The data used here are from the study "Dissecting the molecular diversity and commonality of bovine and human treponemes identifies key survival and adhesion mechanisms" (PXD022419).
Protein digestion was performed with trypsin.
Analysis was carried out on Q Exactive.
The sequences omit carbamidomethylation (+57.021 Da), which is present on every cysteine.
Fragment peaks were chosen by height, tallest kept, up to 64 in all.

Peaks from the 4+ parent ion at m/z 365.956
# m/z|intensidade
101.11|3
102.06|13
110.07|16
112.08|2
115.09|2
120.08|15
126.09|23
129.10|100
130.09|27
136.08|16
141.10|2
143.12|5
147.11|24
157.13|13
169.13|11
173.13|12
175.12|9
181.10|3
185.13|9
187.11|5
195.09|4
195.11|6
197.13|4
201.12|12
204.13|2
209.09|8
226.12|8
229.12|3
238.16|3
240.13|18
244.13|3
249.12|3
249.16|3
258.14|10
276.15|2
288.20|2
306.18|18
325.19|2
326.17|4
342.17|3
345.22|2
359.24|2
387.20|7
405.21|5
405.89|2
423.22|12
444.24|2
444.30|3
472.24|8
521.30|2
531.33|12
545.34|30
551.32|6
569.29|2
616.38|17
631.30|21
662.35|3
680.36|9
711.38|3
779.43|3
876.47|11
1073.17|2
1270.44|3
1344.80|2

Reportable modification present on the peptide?
No, nothing to report.

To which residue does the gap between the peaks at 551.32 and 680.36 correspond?
The difference is 129.04, which corresponds to glutamate (E), residue mass 129.04.

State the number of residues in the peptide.
Residues: 12.

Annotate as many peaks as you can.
[(147.11, "y(1) +K"), (276.15, "y(2) +E"), (423.22, "y(3) +F"), (551.32, "y(4) +K"), (680.36, "y(5) +E"), (779.43, "y(6) +V"), (229.12, "b(2) +ID"), (129.10, "y(1)-18"), (130.09, "y(1)-17"), (258.14, "y(2)-18"), (405.21, "y(3)-18"), (662.35, "y(5)-18"), (201.12, "a(2)"), (326.17, "internal-VEP"), (472.24, "internal-DKVE"), (101.11, "immonium K"), (102.06, "immonium E"), (120.08, "immonium F")]

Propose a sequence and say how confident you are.
#1 IDKVEPVEKFEK (99%)

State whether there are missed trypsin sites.
2, C-terminal to K3 and K9.

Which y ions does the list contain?
y1, y2, y3, y4, y5 and y6.

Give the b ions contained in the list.
b2.

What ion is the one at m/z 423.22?
mz=423.22; ion=y(3); description=the last 3 residues (FEK), charge 1+